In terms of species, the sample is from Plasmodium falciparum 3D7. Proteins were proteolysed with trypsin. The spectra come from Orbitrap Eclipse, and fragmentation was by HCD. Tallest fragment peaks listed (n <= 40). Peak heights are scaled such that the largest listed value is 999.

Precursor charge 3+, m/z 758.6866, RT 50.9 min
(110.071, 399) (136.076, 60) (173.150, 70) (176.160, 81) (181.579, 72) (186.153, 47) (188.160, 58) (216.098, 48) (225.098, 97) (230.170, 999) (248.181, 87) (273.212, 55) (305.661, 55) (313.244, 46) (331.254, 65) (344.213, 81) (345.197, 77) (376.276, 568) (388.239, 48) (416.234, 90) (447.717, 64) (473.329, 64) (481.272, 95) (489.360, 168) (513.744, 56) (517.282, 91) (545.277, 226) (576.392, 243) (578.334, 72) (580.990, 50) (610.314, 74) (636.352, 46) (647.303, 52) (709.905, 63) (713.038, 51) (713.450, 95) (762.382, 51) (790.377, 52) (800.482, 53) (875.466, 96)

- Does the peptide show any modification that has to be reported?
  Yes. What should be reported: a TMT 6/10/11-plex tag on the N-terminus, phosphorylation on S11 and a TMT 6/10/11-plex tag on K15.

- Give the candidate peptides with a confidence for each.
  1) [+229.1629]-NHESNTNQFLS[+79.9663]DSDK[+229.1629]	probable, 90%

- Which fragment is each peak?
  110.07 [imm H], 230.17 [intact tag], 305.66 [b(3)²⁺], 344.21 [b(1)], 376.28 [y(1)], 447.72 [b(6)-H2O²⁺], 481.27 [b(2)], 513.74 [b(7)²⁺], 578.33 [y(3)], 610.31 [b(3)], 762.38 [y(5)-H3PO4], 875.47 [y(6)-H3PO4]

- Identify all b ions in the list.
  b1, b2, b3 and b7.

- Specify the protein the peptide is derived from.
  MI domain-containing protein (PF3D7_1411500, Q8ILY0), residues 61 to 75.

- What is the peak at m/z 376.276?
  That's y(1) at m/z 376.276, in other words the last residue (K), charge 1+.